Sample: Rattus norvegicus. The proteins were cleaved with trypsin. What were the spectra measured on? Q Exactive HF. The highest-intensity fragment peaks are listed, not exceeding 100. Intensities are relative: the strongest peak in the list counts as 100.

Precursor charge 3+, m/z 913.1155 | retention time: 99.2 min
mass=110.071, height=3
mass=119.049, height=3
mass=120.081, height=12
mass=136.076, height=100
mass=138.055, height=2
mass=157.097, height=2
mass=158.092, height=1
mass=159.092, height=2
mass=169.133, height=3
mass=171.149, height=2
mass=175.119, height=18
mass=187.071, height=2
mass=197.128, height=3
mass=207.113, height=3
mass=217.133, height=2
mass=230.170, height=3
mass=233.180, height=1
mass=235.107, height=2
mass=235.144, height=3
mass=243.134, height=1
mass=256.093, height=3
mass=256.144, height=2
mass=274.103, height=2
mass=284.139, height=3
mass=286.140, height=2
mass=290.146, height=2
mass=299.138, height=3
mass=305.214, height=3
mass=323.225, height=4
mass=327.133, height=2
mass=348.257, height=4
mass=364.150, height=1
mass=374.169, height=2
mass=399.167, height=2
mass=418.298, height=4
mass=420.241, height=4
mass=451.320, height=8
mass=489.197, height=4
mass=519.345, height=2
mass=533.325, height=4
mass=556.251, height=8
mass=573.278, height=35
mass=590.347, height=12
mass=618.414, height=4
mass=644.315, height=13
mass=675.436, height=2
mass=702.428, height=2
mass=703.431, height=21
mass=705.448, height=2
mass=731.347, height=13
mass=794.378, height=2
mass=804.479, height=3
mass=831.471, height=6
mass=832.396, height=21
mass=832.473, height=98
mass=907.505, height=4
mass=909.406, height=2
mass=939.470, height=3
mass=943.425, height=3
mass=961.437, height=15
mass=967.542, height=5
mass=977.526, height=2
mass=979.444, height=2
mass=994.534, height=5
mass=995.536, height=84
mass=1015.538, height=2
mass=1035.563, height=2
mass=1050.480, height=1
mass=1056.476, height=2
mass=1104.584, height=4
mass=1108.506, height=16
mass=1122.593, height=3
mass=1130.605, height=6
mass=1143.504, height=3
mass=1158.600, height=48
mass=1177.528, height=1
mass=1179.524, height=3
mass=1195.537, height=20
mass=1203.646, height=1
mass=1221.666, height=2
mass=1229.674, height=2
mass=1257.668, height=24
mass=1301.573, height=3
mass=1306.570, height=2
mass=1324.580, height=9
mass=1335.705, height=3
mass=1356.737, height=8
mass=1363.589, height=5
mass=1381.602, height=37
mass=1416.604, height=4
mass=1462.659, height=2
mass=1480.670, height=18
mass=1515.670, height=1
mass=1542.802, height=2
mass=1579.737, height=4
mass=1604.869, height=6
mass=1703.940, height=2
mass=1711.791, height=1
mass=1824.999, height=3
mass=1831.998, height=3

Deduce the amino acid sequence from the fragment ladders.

Given a precursor m/z of 913.1155 and a charge of 3+, the neutral mass equals 2736.325 Da.

y series, read from the C-terminus, starting from water plus a proton (19.018):
y1 175.119: +156.101 = R
y2 290.146: +115.027 = D
y4 573.278: +283.132 = a gap that fits P + W (order open)
y5 644.315: +71.037 = A
y6 731.347: +87.032 = S
y7 832.396: +101.049 = T
y8 961.437: +129.041 = E
y9 1108.506: +147.069 = F
y10 1195.537: +87.031 = S
y11 1324.580: +129.043 = E
y12 1381.602: +57.022 = G
y13 1480.670: +99.068 = V
y14 1579.737: +99.067 = V
MH+ exceeds the last y ion by 1157.59, corresponding to a stretch of undetermined residues

The b ladder begins at 1.007 (a proton) and is read from the N-terminus:
b1 420.241: +419.234 = D with the terminal +304.21
b2 533.325: +113.084 = L/I
b3 590.347: +57.022 = G
b4 703.431: +113.084 = L/I
b5 832.473: +129.042 = E
b6 995.536: +163.063 = Y
b7 1158.600: +163.064 = Y
b8 1257.668: +99.068 = V
b9 1356.737: +99.069 = V
b 1542.802: +186.065 = a gap that fits W, or A + D, or E + G (order open)

The steps fix [TMTpro]-DLGLEYYVVGESFETSA[283.132 Da]DR, where a mass stands for residues that they leave open. Leu and Ile weigh the same, so both are written L.

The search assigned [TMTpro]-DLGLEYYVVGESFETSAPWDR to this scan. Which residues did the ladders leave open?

283.132 Da is PW, whose residues add up to 283.132.
Peptide mass: 2736.324 Da (calculated).

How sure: confident
Assigned peaks:
| m/z | ion |
|---|---|
| 120.081 | imm(F) |
| 136.076 | imm(Y) |
| 157.097 | internal VG |
| 158.092 | y1-NH3 |
| 159.092 | imm(W) |
| 175.119 | y1 |
| 187.071 | internal GE |
| 207.113 | internal SF-CO |
| 235.107 | internal SF |
| 243.134 | internal LE |
| 256.093 | internal GES-H2O |
| 256.144 | internal PW-CO |
| 274.103 | internal GES |
| 284.139 | internal PW |
| 286.140 | internal VGE |
| 290.146 | y2 |
| 299.138 | internal YY-CO |
| 305.214 | intact tag |
| 327.133 | internal YY |
| 364.150 | internal ESF |
| 399.167 | internal PWD |
| 420.241 | b1 |
| 533.325 | b2 |
| 556.251 | y4-NH3 |
| 573.278 | y4 |
| 590.347 | b3 |
| 644.315 | y5 |
| 675.436 | a4 |
| 703.431 | b4 |
| 731.347 | y6 |
| 804.479 | a5 |
| 832.396 | y7 |
| 832.473 | b5 |
| 943.425 | y8-H2O |
| 961.437 | y8 |
| 967.542 | a6 |
| 977.526 | b6-H2O |
| 995.536 | b6 |
| 1108.506 | y9 |
| 1130.605 | a7 |
| 1158.600 | b7 |
| 1177.528 | y10-H2O |
| 1195.537 | y10 |
| 1229.674 | a8 |
| 1257.668 | b8 |
| 1306.570 | y11-H2O |
| 1324.580 | y11 |
| 1356.737 | b9 |
| 1363.589 | y12-H2O |
| 1381.602 | y12 |
| 1462.659 | y13-H2O |
| 1480.670 | y13 |
| 1542.802 | b11 |
| 1579.737 | y14 |